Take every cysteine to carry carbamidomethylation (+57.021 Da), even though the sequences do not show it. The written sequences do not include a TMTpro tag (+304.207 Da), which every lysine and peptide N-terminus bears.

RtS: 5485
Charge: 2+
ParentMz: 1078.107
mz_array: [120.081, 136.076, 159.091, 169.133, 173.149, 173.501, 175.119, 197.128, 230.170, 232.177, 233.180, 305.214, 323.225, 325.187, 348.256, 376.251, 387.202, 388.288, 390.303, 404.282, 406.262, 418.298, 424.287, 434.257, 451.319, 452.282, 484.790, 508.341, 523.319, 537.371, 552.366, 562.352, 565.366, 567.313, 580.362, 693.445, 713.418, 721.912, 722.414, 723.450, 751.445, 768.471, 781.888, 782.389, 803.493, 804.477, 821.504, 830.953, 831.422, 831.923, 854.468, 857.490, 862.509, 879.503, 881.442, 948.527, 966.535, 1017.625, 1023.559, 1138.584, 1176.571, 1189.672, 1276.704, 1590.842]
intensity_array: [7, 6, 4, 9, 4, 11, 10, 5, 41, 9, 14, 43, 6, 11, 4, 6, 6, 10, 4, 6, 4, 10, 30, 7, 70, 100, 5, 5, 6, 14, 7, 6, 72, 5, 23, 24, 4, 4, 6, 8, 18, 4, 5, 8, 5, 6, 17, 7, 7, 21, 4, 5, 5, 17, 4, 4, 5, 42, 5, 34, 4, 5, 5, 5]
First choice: FIWQSGDPVQLEK (99%)
PTMs: only the fixed ones | Chemical formula: C88[13C]14H157N19[15N]4O27 | From protein: Glycine receptor subunit beta (Glrb, P20781) | Position in protein: 213-225 | Organism: Rattus norvegicus | Precursor neutral mass: 2154.199 Da | Order not fixed by the main ion series: P8-V9
Peak assignments: b(1) at 452.282, b(2) at 565.366, y(1) at 451.319, tag ion at 305.214, y(6) at 1017.625, b(7) at 1138.584, a(1) at 424.287, y(3) at 693.445, y(2) at 580.362, b(3) at 751.445, b(4) at 879.503, y(4) at 821.504, a(2) at 537.371, internal-PVQ at 325.187, internal-PV-CO at 169.133, a(3) at 723.450, imm(F) at 120.081, y(2)-H2O at 562.352, y(4)-NH3 at 804.477, y(8) at 1189.672, b(6) at 1023.559, y(11) at 1590.842, internal-PVQLE at 567.313, b(5) at 966.535, internal-PV at 197.128, y(9) at 1276.704, y(4)-H2O at 803.493, b(5)-H2O at 948.527, imm(W) at 159.091

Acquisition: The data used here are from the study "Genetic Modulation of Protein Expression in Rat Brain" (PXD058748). Material from Rattus norvegicus was analysed. Enzyme used for proteolysis: trypsin. MS2 spectra: HCD, acquired on Orbitrap Fusion.